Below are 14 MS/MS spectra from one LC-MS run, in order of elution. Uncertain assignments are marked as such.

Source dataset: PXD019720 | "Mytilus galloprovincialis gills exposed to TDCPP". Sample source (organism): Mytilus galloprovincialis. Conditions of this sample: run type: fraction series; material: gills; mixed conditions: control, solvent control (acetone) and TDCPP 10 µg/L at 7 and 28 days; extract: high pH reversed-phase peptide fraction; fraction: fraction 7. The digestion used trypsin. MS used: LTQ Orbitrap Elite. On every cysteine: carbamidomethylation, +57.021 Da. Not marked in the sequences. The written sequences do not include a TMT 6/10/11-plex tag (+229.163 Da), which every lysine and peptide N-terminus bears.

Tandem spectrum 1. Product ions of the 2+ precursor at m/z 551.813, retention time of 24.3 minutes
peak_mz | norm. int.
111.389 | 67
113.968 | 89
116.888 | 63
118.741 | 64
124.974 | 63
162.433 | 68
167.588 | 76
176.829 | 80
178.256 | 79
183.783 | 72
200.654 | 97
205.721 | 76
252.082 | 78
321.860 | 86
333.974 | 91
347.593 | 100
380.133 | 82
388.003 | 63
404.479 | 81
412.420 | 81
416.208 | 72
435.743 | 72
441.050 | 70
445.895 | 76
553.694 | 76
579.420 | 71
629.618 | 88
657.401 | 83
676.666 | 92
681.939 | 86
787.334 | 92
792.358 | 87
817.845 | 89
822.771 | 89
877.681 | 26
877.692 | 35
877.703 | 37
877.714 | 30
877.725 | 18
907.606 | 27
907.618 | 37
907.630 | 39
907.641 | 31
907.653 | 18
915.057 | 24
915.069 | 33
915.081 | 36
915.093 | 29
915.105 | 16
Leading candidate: no reliable match
Measured neutral mass: 1101.611 Da

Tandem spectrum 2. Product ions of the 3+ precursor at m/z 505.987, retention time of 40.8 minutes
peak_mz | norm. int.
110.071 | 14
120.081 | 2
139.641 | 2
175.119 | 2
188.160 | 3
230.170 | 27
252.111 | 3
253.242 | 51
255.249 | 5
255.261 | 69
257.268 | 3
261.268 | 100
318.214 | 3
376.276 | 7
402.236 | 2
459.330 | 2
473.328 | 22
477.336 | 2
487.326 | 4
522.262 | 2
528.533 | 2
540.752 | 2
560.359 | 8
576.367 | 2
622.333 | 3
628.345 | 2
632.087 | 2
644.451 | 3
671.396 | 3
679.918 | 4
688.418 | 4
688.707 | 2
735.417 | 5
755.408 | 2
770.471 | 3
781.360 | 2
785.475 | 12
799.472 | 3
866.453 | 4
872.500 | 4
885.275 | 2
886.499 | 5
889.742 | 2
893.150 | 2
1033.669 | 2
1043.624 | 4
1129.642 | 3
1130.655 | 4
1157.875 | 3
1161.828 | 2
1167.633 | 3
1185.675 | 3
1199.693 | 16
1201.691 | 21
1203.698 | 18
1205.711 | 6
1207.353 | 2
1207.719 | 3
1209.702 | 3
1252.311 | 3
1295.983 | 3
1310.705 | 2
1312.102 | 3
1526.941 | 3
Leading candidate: GKSPQSPK
Confidence: 90%
Runners-up: none close
Mods: only the fixed ones
Molecular formula: C59[13C]12H121N14[15N]3O18
Measured neutral mass: 1514.939 Da
Marked peaks: y1 376.28, y2 473.33, y3 560.36, y4 688.42, y5 785.48, y6 872.50, b2 644.45, b6 1043.62, y4-NH3 671.40, cleaved tag 230.17

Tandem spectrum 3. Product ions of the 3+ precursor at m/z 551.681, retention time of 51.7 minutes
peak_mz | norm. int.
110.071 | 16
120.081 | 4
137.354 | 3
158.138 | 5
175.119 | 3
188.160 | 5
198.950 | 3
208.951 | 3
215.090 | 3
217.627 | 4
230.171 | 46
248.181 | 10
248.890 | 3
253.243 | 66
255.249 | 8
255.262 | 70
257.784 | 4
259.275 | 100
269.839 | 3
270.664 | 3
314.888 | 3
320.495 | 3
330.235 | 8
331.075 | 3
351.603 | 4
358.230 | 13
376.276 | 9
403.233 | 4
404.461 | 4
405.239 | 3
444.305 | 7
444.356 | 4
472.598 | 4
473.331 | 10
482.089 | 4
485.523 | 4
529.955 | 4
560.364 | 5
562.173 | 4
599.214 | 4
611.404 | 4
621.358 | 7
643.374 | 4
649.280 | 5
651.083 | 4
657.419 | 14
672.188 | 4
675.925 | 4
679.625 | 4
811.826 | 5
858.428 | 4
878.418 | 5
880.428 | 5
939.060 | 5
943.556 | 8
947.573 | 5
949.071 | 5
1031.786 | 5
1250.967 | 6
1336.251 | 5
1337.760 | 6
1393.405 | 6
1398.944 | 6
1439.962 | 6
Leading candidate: no reliable match
Measured neutral mass: 1652.021 Da

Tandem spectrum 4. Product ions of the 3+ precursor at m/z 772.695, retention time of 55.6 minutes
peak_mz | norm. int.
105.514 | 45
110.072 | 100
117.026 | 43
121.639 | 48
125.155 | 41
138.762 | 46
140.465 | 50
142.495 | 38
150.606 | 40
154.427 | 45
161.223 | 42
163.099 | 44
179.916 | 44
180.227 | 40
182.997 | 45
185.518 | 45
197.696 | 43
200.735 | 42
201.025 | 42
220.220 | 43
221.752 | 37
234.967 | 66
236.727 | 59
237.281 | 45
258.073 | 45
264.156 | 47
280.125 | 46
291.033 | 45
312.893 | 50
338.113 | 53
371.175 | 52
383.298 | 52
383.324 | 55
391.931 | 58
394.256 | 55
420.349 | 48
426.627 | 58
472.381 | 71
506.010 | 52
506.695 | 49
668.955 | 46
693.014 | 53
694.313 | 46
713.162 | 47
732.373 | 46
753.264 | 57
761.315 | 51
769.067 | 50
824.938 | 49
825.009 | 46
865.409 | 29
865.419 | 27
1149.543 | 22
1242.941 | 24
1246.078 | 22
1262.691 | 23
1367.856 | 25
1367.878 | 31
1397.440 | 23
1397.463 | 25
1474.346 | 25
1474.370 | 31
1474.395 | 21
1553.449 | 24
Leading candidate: SPSGSSYSGSSTHSAGTWSTR
Confidence: 60%
Runners-up: something unlisted, 40%
Measured neutral mass: 2315.063 Da
Marked peaks: y8 865.42, b6 732.37, H immonium 110.07

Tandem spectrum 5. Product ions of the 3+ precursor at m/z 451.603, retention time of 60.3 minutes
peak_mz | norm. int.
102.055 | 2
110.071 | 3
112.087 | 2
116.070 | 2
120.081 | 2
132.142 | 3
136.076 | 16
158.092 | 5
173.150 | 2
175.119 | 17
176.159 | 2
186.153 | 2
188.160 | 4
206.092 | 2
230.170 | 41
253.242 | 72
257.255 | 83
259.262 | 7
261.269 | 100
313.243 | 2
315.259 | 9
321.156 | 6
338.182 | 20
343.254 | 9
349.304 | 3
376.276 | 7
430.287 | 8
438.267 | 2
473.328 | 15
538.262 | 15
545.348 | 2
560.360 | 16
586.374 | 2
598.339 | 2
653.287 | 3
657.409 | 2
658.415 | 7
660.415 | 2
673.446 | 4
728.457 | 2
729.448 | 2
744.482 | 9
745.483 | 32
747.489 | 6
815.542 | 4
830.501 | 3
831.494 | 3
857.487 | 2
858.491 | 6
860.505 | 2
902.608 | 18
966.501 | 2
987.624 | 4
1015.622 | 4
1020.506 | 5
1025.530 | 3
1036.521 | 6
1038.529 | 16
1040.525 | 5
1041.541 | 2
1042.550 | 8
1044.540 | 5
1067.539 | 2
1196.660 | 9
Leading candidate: LKDAEYR
Confidence: 80%
Runners-up: something unlisted, 20%
Measured neutral mass: 1351.787 Da
Marked peaks: y1 175.12, y2 338.18, y4 538.26, y5 653.29, b1 343.25, b3 815.54, b5 1015.62, y1-NH3 158.09, y2-NH3 321.16, a1 315.26, a5 987.62, E immonium 102.06, R-NH3 immonium 112.09, Y immonium 136.08, cleaved tag 230.17

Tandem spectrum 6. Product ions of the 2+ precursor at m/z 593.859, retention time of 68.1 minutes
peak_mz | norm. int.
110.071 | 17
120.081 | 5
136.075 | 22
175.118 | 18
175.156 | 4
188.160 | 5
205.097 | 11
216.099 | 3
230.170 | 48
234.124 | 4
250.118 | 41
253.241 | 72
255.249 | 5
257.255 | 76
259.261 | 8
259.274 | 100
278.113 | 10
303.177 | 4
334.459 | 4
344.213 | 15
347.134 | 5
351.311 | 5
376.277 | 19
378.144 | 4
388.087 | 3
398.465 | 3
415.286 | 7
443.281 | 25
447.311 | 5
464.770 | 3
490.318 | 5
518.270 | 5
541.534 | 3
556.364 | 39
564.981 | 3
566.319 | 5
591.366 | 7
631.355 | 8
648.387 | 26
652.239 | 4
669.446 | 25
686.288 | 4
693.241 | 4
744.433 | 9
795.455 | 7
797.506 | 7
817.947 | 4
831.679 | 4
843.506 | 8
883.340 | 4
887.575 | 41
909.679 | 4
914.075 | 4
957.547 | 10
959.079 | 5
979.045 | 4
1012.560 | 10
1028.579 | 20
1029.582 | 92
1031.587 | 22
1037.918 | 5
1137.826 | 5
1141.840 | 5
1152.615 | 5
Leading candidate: NVLIQSQR
Confidence: 95%
Runners-up: none close
Mods: only the fixed ones
Molecular formula: C48[13C]4H92N15[15N]O15
Measured neutral mass: 1185.703 Da
Marked peaks: y1 175.12, y2 303.18, y4 518.27, y5 631.36, y6 744.43, y7 843.51, b1 344.21, b2 443.28, b3 556.36, b4 669.45, b5 797.51, a2 415.29, cleaved tag 230.17

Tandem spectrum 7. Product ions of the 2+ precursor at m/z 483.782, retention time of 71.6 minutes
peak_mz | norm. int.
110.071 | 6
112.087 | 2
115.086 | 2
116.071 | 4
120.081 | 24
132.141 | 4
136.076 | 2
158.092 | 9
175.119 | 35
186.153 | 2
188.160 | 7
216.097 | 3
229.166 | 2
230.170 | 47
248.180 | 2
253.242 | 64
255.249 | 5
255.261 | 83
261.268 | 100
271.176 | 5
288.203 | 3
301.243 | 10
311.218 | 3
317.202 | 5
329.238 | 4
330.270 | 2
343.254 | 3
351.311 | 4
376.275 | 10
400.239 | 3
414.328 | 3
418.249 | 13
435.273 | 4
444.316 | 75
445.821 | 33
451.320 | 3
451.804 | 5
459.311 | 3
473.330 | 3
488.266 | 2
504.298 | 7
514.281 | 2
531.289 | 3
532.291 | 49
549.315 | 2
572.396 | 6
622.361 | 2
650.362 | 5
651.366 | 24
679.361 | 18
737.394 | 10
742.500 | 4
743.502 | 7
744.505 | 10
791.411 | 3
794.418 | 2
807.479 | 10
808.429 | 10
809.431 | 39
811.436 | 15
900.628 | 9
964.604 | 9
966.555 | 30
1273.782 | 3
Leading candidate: STGGFLR
Confidence: 65%
Runners-up: something unlisted, 35%
Measured neutral mass: 965.549 Da
Marked peaks: y1 175.12, y2 288.20, y3 435.27, y5 549.32, y6 650.36, b1 317.20, b2 418.25, b4 532.29, b5 679.36, y1-NH3 158.09, y2-NH3 271.18, b2-H2O 400.24, b4-H2O 514.28, a4 504.30, a5 651.37, p 966.56, int. TGG 216.10, R-NH3 immonium 112.09, F immonium 120.08, cleaved tag 230.17

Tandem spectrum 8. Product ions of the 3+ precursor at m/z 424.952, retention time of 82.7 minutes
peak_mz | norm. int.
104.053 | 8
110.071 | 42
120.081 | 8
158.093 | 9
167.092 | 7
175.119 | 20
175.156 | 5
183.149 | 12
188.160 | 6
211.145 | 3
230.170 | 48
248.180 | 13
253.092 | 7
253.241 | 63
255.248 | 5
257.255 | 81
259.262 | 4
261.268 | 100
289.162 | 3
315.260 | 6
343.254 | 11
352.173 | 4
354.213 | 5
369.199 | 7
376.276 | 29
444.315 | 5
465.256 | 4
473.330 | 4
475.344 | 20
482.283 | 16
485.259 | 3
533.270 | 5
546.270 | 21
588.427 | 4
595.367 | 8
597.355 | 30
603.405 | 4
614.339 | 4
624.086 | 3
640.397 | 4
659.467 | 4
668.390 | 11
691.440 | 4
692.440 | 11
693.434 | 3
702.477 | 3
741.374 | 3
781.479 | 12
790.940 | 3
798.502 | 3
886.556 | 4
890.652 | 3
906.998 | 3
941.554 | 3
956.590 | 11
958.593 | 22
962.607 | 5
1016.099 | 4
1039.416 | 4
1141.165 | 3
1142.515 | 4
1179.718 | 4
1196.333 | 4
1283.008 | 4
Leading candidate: LRDALVK
Confidence: 85%
Runners-up: something unlisted, 15%
Mods: only the fixed ones
Molecular formula: C52[13C]8H107N13[15N]2O14
Measured neutral mass: 1271.834 Da
Marked peaks: y1 376.28, y2 475.34, y3 588.43, y4 659.47, b1 343.25, b5 798.50, b3-NH3 597.36, b4-NH3 668.39, b5-NH3 781.48, a1 315.26, cleaved tag 230.17

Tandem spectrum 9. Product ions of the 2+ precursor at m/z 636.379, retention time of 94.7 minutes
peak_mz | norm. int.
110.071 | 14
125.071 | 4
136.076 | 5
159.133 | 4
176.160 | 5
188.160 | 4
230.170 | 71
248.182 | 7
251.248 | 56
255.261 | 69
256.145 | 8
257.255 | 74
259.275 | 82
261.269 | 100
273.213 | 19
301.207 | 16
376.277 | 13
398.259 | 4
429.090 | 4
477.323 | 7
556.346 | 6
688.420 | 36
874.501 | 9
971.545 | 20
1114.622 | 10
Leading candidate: APWPNTK
Confidence: 85%
Runners-up: something unlisted, 15%
Mods: only the fixed ones
Molecular formula: C54[13C]8H96N12[15N]2O14
Measured neutral mass: 1270.743 Da
Marked peaks: y1 376.28, y2 477.32, y4 688.42, y5 874.50, y6 971.55, b1 301.21, b2 398.26, a1 273.21, a3 556.35, cleaved tag 230.17

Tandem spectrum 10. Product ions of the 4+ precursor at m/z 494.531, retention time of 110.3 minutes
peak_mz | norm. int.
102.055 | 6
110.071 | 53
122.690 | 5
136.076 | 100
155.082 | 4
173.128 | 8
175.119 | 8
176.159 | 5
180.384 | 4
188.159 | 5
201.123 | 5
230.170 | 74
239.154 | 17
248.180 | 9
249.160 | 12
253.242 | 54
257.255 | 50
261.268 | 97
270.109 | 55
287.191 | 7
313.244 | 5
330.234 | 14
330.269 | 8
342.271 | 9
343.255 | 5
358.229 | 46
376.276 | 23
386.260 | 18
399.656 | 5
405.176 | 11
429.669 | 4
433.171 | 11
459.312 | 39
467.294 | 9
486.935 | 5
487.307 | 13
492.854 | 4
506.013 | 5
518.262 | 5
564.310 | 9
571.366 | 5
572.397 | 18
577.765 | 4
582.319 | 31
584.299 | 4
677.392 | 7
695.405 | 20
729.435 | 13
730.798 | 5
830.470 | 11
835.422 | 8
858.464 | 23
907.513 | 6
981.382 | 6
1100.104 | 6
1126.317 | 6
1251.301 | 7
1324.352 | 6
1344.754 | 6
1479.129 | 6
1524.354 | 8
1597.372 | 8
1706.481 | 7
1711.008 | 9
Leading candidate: none found
Measured neutral mass: 1974.095 Da

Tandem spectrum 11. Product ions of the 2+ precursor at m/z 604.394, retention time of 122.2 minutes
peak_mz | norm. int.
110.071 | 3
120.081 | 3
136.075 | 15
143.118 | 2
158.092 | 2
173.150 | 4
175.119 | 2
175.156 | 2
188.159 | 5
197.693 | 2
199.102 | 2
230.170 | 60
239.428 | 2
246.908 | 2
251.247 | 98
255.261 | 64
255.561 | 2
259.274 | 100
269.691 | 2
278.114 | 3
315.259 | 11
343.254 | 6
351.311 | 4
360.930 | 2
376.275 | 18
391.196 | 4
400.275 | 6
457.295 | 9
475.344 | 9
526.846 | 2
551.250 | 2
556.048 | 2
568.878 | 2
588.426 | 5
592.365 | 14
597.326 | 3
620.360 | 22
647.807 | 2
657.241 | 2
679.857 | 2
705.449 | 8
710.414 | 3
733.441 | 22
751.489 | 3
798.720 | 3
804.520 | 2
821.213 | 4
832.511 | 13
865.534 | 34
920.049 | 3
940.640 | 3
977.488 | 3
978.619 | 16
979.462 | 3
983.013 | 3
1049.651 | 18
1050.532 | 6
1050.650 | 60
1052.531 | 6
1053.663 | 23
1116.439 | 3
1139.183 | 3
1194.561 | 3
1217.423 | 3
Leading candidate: IGGYIVK
Confidence: 65%
Runners-up: IGGYLVK, 20%; something unlisted, 15%
I/L variants: identical fragment masses.
Measured neutral mass: 1206.773 Da
Marked peaks for the leading candidate: y1 376.28, y2 475.34, y3 588.43, y4 751.49, y6 865.53, b1 343.25, b2 400.28, b3 457.30, b4 620.36, b5 733.44, b6 832.51, a1 315.26, a4 592.37, a5 705.45, a6 804.52, int. GGY 278.11, int. GGYI 391.20, Y immonium 136.08, cleaved tag 230.17

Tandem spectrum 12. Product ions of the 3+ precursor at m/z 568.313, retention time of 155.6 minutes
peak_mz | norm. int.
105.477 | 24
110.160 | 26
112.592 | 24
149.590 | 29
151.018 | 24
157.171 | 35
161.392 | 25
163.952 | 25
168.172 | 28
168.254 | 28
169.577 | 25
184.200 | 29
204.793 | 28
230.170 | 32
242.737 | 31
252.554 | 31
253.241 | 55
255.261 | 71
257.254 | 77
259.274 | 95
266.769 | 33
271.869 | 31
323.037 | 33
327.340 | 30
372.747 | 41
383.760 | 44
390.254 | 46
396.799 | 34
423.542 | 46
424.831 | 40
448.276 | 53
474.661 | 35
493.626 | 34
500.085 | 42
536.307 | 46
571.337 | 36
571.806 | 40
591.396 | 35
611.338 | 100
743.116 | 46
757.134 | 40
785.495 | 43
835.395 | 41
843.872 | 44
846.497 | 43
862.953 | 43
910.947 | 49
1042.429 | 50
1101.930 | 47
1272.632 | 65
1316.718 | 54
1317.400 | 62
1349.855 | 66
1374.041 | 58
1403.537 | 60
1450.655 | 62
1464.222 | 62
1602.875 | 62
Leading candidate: unassigned
Measured neutral mass: 1701.917 Da

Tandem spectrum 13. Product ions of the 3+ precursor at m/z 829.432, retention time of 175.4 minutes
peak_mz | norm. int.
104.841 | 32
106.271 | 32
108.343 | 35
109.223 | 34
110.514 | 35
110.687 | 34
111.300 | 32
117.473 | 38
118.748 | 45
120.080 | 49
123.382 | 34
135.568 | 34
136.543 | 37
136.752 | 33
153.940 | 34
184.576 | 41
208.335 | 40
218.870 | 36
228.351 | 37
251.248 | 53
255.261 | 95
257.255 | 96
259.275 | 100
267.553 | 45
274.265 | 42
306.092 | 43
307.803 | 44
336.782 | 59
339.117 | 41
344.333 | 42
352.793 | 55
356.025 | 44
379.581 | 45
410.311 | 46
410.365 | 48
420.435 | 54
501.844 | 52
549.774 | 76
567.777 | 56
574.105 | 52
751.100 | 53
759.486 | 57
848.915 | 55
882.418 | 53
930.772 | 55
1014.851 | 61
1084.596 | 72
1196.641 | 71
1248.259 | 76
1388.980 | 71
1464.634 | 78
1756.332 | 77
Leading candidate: unknown
Measured neutral mass: 2485.274 Da

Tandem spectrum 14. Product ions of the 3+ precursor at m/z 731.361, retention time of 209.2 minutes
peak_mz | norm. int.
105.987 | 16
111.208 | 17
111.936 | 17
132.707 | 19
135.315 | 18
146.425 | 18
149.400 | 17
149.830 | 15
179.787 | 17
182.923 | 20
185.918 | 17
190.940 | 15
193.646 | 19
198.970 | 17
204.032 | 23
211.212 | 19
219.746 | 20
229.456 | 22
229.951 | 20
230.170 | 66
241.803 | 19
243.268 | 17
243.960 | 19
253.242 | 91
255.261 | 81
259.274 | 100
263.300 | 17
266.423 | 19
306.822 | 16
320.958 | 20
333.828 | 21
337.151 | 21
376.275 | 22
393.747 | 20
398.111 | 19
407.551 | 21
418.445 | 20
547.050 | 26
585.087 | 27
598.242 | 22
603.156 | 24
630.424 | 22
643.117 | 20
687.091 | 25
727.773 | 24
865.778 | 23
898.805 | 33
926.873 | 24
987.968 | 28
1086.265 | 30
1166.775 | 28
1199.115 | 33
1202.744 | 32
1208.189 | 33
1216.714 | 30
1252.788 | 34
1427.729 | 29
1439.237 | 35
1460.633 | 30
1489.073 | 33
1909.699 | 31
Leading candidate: unidentified
Measured neutral mass: 2191.061 Da